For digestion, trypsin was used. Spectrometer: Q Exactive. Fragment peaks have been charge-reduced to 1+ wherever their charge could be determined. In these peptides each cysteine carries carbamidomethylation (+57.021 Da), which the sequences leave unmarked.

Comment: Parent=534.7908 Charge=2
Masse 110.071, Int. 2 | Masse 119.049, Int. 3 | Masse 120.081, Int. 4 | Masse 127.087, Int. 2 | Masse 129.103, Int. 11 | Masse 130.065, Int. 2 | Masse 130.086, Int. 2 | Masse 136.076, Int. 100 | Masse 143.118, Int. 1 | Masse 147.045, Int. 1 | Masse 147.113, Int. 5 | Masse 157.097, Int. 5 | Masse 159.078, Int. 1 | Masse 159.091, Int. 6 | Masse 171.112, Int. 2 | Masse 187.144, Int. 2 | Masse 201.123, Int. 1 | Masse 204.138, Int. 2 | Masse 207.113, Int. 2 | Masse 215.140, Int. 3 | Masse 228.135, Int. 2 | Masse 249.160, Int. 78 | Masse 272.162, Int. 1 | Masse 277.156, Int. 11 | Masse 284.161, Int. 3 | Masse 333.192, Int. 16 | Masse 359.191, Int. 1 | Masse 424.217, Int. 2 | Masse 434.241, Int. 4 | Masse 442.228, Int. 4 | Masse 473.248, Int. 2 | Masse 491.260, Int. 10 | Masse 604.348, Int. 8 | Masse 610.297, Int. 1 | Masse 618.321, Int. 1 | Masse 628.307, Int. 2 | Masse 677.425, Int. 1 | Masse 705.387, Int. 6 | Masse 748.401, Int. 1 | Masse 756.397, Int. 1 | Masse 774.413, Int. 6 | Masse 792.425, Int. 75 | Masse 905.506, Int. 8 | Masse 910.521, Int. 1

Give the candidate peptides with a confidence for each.
YISTLGTWK
Confidence: secure

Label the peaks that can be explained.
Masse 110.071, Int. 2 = none | Masse 119.049, Int. 3 = none | Masse 120.081, Int. 4 = none | Masse 127.087, Int. 2 = none | Masse 129.103, Int. 11 = y1-H2O | Masse 130.065, Int. 2 = none | Masse 130.086, Int. 2 = y1-NH3 | Masse 136.076, Int. 100 = imm. Y | Masse 143.118, Int. 1 = int. LG-CO | Masse 147.045, Int. 1 = none | Masse 147.113, Int. 5 = y1 | Masse 157.097, Int. 5 = none | Masse 159.078, Int. 1 = int. GT | Masse 159.091, Int. 6 = imm. W | Masse 171.112, Int. 2 = int. LG | Masse 187.144, Int. 2 = int. TL-CO | Masse 201.123, Int. 1 = int. IS | Masse 204.138, Int. 2 = none | Masse 207.113, Int. 2 = none | Masse 215.140, Int. 3 = int. TL | Masse 228.135, Int. 2 = none | Masse 249.160, Int. 78 = a2 | Masse 272.162, Int. 1 = int. TLG | Masse 277.156, Int. 11 = b2 | Masse 284.161, Int. 3 = none | Masse 333.192, Int. 16 = y2 | Masse 359.191, Int. 1 = int. STLG | Masse 424.217, Int. 2 = none | Masse 434.241, Int. 4 = y3 | Masse 442.228, Int. 4 = none | Masse 473.248, Int. 2 = y4-H2O | Masse 491.260, Int. 10 = y4 | Masse 604.348, Int. 8 = y5 | Masse 610.297, Int. 1 = none | Masse 618.321, Int. 1 = none | Masse 628.307, Int. 2 = none | Masse 677.425, Int. 1 = none | Masse 705.387, Int. 6 = y6 | Masse 748.401, Int. 1 = none | Masse 756.397, Int. 1 = none | Masse 774.413, Int. 6 = y7-H2O | Masse 792.425, Int. 75 = y7 | Masse 905.506, Int. 8 = y8 | Masse 910.521, Int. 1 = none

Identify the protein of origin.
Nebulin isoform X1 (neb, A0AC58GGB3), residues 5032 to 5040.

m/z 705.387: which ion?
The ion y6 accounts for m/z 705.387: the last 6 residues (TLGTWK), charge 1+.

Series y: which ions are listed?
y1, y2, y3, y4, y5, y6, y7 and y8.

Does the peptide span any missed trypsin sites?
None present.